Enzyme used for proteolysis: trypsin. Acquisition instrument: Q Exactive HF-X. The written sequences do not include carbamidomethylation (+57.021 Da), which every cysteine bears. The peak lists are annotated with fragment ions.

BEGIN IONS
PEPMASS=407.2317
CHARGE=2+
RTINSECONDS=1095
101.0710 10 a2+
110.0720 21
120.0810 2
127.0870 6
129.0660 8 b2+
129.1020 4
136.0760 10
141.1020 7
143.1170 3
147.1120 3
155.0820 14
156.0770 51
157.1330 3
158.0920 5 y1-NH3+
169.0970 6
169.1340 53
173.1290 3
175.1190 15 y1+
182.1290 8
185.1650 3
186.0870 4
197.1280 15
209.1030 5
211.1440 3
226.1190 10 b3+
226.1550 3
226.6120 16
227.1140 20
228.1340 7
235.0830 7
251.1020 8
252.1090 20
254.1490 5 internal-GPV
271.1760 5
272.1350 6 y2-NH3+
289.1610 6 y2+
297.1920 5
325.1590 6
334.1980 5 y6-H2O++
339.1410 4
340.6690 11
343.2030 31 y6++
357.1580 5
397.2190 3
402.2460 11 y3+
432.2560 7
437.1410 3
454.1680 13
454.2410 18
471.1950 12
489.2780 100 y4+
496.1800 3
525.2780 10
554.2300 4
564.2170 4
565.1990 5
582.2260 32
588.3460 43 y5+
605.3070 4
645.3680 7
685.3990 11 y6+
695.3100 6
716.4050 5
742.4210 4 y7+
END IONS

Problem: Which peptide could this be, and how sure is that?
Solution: AGPVSINR
Conf.: confident, 99%